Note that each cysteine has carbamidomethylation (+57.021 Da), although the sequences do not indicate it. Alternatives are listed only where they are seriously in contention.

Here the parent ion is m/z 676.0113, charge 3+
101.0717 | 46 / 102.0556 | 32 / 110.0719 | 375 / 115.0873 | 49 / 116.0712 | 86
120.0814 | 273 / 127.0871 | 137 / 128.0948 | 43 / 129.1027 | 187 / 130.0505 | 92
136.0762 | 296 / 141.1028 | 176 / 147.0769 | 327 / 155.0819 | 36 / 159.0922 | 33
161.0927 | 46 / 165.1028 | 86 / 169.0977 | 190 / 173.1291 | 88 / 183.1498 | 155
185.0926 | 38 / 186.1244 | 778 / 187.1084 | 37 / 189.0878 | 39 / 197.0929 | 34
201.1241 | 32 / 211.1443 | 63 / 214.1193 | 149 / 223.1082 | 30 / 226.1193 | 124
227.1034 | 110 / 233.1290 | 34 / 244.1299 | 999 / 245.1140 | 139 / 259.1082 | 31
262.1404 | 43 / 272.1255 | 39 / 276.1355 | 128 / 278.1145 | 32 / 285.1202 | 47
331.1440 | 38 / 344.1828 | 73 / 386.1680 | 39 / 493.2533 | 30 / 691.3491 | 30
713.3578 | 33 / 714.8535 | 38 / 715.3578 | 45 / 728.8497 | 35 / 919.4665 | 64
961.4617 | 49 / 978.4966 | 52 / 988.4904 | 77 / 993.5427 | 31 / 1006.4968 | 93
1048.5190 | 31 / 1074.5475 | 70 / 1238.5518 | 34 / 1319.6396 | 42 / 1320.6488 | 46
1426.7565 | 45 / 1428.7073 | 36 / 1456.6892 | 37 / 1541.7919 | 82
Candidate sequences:
1) NVDGVNYASITRNQHIPQ	good, 90%
Mods: none; Elemental formula: C86H136N28O29; Intensity explained: 57%; Backbone bonds with an ion: 5 of 17; From protein: Cathepsin Z (CTSZ, Q9UBR2); Taxon: Homo sapiens; Measured neutral mass: 2025.012 Da; Stretches of unproven order: N1-V2, D3-G4, N6-I16
Peak assignments: {"244.1299": "y2", "186.1244": "a2", "110.0719": "immonium H", "147.0769": "y1", "136.0762": "immonium Y", "183.1498": "IP-CO internal", "214.1193": "b2", "226.1193": "y2-H2O", "227.1034": "y2-NH3", "130.0505": "y1-NH3", "173.1291": "SI-CO internal", "1541.7919": "y13", "211.1443": "IP internal", "101.0717": "immonium Q", "272.1255": "VDG internal", "386.1680": "b4", "197.0929": "b2-NH3", "278.1145": "NY internal", "201.1241": "SI internal", "493.2533": "NQHI internal"}

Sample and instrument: The sample was obtained from Homo sapiens. Conditions of this sample: strain: EBV-transformed B-lymphoblastoid cell line; material: cells; medium: RPMI with 10% fetal calf serum; extract: HLA-DQ bound peptides, anti-DQ affinity purification and acid elution; method: nano-LC C18, Q Exactive data-dependent acquisition, positive mode. Fragment ions were generated by HCD.